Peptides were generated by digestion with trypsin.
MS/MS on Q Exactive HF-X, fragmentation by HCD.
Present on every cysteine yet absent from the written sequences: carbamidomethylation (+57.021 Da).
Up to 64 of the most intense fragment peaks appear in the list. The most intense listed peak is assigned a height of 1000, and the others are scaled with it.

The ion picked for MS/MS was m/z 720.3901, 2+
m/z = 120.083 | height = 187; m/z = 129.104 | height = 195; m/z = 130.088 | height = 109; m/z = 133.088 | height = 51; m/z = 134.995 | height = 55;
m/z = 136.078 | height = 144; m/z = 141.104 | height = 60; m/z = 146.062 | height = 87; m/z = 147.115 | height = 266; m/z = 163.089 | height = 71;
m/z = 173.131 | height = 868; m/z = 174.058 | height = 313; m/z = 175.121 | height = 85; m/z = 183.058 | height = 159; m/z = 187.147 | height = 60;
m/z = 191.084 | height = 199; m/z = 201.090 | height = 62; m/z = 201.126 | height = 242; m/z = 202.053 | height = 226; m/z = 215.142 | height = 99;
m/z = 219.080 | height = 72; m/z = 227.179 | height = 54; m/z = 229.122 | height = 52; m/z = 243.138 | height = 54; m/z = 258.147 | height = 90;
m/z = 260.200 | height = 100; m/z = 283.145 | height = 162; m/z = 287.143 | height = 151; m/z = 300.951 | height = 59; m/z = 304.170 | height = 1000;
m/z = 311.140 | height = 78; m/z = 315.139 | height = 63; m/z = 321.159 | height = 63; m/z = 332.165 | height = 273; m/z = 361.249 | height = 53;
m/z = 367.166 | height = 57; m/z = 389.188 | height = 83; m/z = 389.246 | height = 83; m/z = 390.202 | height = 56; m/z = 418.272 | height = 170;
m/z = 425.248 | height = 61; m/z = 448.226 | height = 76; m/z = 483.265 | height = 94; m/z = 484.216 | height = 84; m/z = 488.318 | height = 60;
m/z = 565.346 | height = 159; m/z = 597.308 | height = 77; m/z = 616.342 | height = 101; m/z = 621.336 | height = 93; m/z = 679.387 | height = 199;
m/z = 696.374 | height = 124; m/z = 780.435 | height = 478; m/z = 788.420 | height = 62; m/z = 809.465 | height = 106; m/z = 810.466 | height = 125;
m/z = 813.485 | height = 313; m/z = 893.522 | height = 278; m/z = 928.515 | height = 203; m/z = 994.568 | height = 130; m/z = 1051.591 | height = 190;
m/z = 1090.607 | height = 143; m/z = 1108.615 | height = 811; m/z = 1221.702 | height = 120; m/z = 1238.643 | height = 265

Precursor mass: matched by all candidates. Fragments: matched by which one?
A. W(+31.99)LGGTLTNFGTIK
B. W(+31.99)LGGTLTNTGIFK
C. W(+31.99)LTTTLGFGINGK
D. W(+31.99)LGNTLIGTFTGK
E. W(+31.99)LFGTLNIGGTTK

Select A (W(+31.99)LGGTLTNFGTIK). Totals of matched b and y ions: 14 for A, 11 for B, 4 for C, 6 for D and 4 for E.

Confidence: 90%
Peaks accounted for: F immonium 120.083, y1-18 129.104, y1-17 130.088, y1 147.115, internal TL-28 187.147, a1 191.084, internal TL 215.142, y2 260.200, a2 304.170, b2 332.165, y3 361.249, b3 389.188, y4 418.272, y5 565.346, y6 679.387, y7 780.435, y8 893.522, y9 994.568, y10 1051.591, y11-18 1090.607, y11 1108.615, y12 1221.702